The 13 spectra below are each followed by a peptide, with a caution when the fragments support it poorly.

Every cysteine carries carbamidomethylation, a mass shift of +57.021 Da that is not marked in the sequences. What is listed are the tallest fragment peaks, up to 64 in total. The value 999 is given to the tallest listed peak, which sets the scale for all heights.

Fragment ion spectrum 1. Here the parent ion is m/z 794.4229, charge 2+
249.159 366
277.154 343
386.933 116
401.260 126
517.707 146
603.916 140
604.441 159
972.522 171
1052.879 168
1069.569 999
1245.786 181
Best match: IYLEPGPASSSLTPR [low]
Measured neutral mass: 1586.831 Da
Explained peaks: y10 at 972.522, y11 at 1069.569, b2 at 277.154, a2 at 249.159

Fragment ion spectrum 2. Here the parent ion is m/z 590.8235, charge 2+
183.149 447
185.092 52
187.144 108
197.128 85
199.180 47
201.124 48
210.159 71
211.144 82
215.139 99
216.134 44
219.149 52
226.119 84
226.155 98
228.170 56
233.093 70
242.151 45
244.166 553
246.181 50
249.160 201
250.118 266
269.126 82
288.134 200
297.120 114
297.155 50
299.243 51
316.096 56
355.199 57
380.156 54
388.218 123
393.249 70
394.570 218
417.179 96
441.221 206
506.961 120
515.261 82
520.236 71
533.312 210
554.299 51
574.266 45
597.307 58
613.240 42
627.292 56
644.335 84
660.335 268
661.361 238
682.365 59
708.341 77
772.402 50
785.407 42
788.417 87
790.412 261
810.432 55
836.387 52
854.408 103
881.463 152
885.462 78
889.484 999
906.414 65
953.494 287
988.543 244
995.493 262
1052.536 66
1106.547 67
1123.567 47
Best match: KVVEQGM(ox)FVK [high]
Modifications: oxidation on M7
Molecular formula: C53H89N13O15S
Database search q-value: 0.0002
Measured neutral mass: 1179.632 Da
Explained peaks: y2 at 246.181, y3 at 393.249, y5 at 597.307, y7 at 854.408, y9 at 1052.536, b2 at 228.170, y5-CH4SO at 533.312, y6-NH3 at 708.341, y7-CH4SO at 790.412, y9-CH4SO at 988.543, b2-H2O at 210.159, b2-NH3 at 211.144, a3 at 299.243

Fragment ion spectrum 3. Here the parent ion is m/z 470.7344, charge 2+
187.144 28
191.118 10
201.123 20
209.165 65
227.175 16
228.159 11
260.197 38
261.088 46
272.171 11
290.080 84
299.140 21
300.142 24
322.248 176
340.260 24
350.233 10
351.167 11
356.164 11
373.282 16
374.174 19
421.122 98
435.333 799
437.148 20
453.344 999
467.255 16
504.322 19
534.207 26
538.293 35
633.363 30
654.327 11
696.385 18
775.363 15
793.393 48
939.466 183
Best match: FCEMLIK [high]
Modifications: only the fixed ones
Molecular formula: C42H69N9O11S2
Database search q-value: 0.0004
Measured neutral mass: 939.454 Da
Explained peaks: y2 at 260.197, y3 at 373.282, y4 at 504.322, y5 at 633.363, y6 at 793.393, b3 at 437.148

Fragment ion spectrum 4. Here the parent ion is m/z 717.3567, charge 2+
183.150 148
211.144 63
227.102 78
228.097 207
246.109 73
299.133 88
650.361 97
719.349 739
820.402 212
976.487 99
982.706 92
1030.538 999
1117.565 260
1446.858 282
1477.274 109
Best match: SASASPLTPCSVTR [high]
Modifications: only the fixed ones
Molecular formula: C58H100N18O22S
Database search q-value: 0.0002
Measured neutral mass: 1432.699 Da
Explained peaks: y6 at 719.349, y7 at 820.402, y9 at 1030.538, y10 at 1117.565, b3 at 246.109, b3-H2O at 228.097, b4-H2O at 299.133, internal PL-CO at 183.150, internal PL at 211.144

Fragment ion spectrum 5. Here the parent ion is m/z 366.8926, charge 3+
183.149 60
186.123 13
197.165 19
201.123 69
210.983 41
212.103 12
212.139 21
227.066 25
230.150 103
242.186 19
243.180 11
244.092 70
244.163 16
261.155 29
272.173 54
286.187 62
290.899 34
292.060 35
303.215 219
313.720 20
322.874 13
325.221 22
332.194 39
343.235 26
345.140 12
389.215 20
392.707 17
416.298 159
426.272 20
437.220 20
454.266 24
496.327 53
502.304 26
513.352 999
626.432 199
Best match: DQTKIPIKR [very high]
Modifications: none
Molecular formula: C48H87N15O14
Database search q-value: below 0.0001
Measured neutral mass: 1097.656 Da
Explained peaks: y2 at 303.215, y3 at 416.298, y4 at 513.352, y5 at 626.432, y5++ at 313.720, b2 at 244.092, b3 at 345.140, y2-NH3 at 286.187, y4-NH3 at 496.327, b2-NH3 at 227.066, b8-NH3++ at 454.266, internal TK-H2O at 212.139, internal TK at 230.150, internal KI at 242.186, internal TKI-H2O at 325.221, internal TKI at 343.235

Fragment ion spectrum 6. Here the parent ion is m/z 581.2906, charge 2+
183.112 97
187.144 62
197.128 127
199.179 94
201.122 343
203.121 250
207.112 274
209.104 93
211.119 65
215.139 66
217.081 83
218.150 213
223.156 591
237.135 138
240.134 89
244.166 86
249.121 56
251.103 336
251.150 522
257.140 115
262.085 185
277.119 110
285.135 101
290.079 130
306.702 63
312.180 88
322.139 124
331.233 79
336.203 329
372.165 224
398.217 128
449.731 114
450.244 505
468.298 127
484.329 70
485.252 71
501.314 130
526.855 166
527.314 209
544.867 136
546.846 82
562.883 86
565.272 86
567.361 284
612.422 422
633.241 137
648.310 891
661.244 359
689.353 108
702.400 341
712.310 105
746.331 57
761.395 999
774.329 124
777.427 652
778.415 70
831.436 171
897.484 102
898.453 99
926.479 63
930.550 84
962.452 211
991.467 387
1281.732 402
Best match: AVCESFHLAK [high]
Modifications: only the fixed ones
Molecular formula: C51H80N14O15S
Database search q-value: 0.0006
Measured neutral mass: 1160.567 Da
Explained peaks: y2 at 218.150, y3 at 331.233, y4 at 468.298, y6 at 702.400, y7 at 831.436, y8 at 991.467, y2-NH3 at 201.122

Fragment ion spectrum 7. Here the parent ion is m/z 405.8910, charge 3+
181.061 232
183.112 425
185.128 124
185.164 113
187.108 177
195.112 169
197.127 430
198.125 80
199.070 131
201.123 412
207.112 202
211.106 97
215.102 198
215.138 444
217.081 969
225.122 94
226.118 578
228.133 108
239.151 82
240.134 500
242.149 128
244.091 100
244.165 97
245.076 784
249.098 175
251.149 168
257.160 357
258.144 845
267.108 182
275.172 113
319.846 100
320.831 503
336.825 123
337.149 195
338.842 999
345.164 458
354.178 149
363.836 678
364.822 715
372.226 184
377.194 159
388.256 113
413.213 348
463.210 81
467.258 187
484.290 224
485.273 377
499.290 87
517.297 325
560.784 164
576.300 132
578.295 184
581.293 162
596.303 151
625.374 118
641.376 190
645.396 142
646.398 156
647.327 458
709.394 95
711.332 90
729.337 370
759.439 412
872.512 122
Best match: VDELNKEIQK [high]
Modifications: none
Molecular formula: C52H90N14O19
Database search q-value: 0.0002
Measured neutral mass: 1214.651 Da
Explained peaks: y2 at 275.172, y3 at 388.256, y4 at 517.297, y5 at 645.396, y6 at 759.439, y7 at 872.512, b2 at 215.102, y2-H2O at 257.160, y2-NH3 at 258.144, y4-H2O at 499.290, a2 at 187.108

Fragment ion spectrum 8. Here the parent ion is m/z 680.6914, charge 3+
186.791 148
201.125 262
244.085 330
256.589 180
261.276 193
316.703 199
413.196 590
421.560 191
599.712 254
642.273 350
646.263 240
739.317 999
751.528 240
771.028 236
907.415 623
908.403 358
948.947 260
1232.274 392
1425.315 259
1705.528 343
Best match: VTPLPSLASPAVPAPGYCSR [low]
Measured neutral mass: 2039.052 Da
Explained peaks: y5 at 642.273, y6 at 739.317, y8 at 907.415, b2 at 201.125, internal PAPGYC at 646.263

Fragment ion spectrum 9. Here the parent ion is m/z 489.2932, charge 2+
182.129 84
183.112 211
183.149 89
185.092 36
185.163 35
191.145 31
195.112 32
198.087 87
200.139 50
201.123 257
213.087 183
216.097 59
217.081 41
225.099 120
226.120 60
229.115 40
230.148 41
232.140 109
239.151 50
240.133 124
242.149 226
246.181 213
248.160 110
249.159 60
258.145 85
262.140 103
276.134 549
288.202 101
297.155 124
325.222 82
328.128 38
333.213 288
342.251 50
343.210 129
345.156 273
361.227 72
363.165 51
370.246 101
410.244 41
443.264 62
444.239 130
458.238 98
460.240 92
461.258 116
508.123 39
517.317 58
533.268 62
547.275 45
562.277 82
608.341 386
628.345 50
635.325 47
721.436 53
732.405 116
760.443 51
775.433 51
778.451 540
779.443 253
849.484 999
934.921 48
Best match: KAGIFQSVK [very high]
Modifications: none
Molecular formula: C45H76N12O12
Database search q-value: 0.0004
Measured neutral mass: 976.572 Da
Explained peaks: y2 at 246.181, y3 at 333.213, y5 at 608.341, y7 at 778.451, y8 at 849.484, b2 at 200.139, b4 at 370.246, b5 at 517.317, b7 at 732.405, y4-H2O at 443.264, y7-H2O at 760.443, b2-H2O at 182.129, b2-NH3 at 183.112, b3-H2O at 239.151, b3-NH3 at 240.133, b6-NH3 at 628.345, a4 at 342.251, internal QS-H2O at 198.087, internal QS at 216.097, internal AGI at 242.149, internal FQ at 276.134, internal FQS-H2O at 345.156, internal FQS at 363.165

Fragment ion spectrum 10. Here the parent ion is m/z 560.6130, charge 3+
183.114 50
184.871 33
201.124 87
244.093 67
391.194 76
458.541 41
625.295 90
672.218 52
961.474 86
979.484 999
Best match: LDDQTKPGSLSFSER [low]
Measured neutral mass: 1678.817 Da
Explained peaks: y3 at 391.194, y5 at 625.295, y9 at 979.484, y9-H2O at 961.474, a2 at 201.124, internal DQ at 244.093

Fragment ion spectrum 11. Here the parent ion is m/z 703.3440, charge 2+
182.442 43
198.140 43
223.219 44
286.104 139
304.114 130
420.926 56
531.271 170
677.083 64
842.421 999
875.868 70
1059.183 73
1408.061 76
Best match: STDFLPVDCPVR [high]
Modifications: only the fixed ones
Molecular formula: C61H96N16O20S
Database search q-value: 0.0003
Measured neutral mass: 1404.673 Da
Explained peaks: y4 at 531.271, y7 at 842.421, b3 at 304.114, b3-H2O at 286.104

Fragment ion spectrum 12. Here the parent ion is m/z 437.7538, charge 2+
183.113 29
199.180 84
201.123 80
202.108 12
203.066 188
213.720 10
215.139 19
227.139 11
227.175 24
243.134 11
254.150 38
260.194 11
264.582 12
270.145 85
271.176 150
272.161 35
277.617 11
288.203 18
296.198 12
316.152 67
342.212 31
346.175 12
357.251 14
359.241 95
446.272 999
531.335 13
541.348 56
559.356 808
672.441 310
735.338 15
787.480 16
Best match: SDLLSAIR [very high]
Modifications: none
Molecular formula: C37H67N11O13
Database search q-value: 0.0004
Measured neutral mass: 873.493 Da
Explained peaks: y2 at 288.203, y3 at 359.241, y4 at 446.272, y5 at 559.356, y6 at 672.441, b2 at 203.066, b3 at 316.152, y2-NH3 at 271.176, y3-NH3 at 342.212, y5-H2O at 541.348, internal LS-H2O at 183.113, internal LL-CO at 199.180, internal LS at 201.123, internal LL at 227.175, internal LSA-H2O at 254.150, internal LSA at 272.161

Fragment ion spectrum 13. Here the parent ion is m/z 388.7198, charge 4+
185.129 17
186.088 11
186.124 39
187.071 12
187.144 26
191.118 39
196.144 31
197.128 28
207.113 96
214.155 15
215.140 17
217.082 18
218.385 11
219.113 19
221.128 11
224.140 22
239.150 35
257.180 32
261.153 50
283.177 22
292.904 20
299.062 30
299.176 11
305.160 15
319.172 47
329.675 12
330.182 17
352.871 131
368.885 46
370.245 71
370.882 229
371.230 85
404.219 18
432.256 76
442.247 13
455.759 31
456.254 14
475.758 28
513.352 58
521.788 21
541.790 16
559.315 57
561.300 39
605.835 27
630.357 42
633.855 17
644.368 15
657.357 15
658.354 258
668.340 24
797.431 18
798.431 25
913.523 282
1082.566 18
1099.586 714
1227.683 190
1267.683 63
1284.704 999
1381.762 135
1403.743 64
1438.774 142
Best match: LGPGKGEVRPELGSR [very high]
Modifications: none
Molecular formula: C66H114N22O21
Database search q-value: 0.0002
Measured neutral mass: 1550.850 Da
Explained peaks: y3 at 319.172, y4 at 432.256, y5 at 561.300, y6 at 658.354, y8 at 913.523, y9++ at 521.788, y10 at 1099.586, y11 at 1227.683, y12 at 1284.704, y13 at 1381.762, y14 at 1438.774, y7-NH3 at 797.431, y10-NH3 at 1082.566, y10-NH3++ at 541.790, y11-NH3++ at 605.835, y12-NH3 at 1267.683, y12-H2O++ at 633.855, internal GK at 186.124, internal GE at 187.071, internal PGK at 283.177

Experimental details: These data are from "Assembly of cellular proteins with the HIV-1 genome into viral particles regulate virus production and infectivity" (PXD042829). Organism(s): Homo sapiens. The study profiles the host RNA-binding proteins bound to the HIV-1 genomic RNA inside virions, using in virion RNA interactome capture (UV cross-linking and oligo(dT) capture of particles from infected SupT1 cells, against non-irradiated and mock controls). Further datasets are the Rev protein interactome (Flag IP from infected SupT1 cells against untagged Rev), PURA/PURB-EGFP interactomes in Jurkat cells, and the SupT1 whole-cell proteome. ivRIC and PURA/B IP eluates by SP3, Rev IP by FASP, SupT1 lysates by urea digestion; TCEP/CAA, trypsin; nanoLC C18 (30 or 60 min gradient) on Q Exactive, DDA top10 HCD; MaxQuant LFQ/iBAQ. The protein sample was treated with trypsin for digestion. These spectra were measured on Q Exactive. Multiply charged fragments may be listed at their singly charged m/z, since the data were charge-deconvoluted.